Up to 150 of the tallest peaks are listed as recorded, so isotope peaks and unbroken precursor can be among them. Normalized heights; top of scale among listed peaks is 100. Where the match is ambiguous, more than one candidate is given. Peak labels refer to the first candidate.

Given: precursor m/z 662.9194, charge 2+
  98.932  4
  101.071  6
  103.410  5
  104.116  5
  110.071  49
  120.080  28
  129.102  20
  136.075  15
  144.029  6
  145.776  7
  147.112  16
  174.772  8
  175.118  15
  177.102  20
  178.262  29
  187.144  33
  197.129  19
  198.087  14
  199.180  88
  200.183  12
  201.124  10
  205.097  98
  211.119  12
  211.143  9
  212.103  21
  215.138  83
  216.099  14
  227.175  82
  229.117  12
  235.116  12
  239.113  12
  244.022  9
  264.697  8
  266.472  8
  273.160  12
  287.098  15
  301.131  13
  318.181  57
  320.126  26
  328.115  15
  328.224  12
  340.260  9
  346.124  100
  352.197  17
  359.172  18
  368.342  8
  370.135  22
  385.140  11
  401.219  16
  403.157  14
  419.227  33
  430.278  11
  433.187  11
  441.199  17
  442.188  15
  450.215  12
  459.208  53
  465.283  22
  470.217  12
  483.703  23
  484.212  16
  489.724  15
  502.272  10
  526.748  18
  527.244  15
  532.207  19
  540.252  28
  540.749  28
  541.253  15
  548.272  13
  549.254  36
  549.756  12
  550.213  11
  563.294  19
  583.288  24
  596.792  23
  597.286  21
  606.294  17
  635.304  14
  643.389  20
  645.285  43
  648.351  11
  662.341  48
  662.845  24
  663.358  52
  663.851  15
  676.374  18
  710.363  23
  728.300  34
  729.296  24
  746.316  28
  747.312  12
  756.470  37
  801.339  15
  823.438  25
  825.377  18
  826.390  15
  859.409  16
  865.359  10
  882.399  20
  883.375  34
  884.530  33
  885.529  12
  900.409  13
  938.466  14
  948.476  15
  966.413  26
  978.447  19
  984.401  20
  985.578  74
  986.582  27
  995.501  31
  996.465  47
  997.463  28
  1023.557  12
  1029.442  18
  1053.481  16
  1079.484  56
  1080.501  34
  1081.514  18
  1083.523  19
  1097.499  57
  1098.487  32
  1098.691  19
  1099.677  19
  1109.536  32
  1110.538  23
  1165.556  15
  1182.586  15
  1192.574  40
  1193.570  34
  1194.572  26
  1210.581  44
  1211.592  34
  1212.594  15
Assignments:
ion	m/z
y(1)	175.12
y(4)	430.28
y(6)	643.39
y(7)	756.47
y(8)	884.53
y(9)	985.58
b(2)	227.18
b(3)	340.26
a(2)	199.18
imm(Q)	101.07
a(2) 13C	200.18
y(8) 13C	885.53
y(9) 13C	986.58
Rank 1: LIITQLNVALAR (highly likely, 90%)
Precursor error: +0.3 ppm
Matched intensity: 13%
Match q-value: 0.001
Measured neutral mass: 1323.824 Da

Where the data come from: The sample: organism: Saccharomyces cerevisiae. The enzyme used for digestion was trypsin. Note that fragmentation was by HCD.